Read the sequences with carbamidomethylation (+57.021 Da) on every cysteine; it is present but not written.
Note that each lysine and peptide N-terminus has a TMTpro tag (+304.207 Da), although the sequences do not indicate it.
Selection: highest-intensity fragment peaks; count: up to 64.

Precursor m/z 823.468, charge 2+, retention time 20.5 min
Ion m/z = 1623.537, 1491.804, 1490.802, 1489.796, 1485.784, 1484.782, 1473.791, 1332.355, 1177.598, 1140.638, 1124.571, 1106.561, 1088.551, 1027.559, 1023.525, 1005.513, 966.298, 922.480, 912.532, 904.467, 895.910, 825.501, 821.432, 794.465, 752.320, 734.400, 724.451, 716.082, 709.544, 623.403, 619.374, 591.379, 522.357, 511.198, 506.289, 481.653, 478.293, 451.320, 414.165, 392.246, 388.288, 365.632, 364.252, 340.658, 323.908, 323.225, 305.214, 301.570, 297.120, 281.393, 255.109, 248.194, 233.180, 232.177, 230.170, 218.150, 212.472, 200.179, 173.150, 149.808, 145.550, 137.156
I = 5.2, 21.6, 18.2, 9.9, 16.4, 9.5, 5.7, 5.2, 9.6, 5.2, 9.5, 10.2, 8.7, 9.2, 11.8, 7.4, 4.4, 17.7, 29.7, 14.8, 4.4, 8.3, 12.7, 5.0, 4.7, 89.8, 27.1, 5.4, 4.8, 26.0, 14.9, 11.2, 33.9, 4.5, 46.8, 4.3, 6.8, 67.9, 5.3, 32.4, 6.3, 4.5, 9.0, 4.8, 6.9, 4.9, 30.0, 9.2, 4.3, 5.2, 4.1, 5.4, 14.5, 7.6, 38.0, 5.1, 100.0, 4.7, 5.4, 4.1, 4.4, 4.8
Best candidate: SNLDSTTTAK
Reliability: 99%
Mods: only the fixed ones
Monoisotopic mass: 1644.9180 Da
Share of listed intensity explained: 58%
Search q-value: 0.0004
Source protein: Transmembrane protein 271 (Tmem271, A0ABK0M7N6)
Residues: 437-446
Species: Rattus norvegicus
Ions assigned: 451.320 is y(1) +K, 522.357 is y(2) +A, 623.403 is y(3) +T, 724.451 is y(4) +T, 825.501 is y(5) +T, 912.532 is y(6) +S, 1027.559 is y(7) +D, 1140.638 is y(8) +L, 392.246 is b(1) +S, 506.289 is b(2) +N, 619.374 is b(3) +L, 734.400 is b(4) +D, 821.432 is b(5) +S, 922.480 is b(6) +T, 1023.525 is b(7) +T, 1124.571 is b(8) +T, 904.467 is b(6)-H2O, 1005.513 is b(7)-H2O, 1106.561 is b(8)-H2O, 1177.598 is b(9)-H2O, 364.252 is a(1), 478.293 is a(2), 591.379 is a(3), 305.214 is cleaved tag

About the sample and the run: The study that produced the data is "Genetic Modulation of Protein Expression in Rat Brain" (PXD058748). The sample was sourced from Rattus norvegicus. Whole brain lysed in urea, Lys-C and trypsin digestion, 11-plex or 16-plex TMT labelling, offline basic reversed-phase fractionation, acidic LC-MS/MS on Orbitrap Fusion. Sample conditions: material: whole brain. Enzymatic digestion was performed using trypsin. Fragmentation: HCD; instrument: Orbitrap Fusion.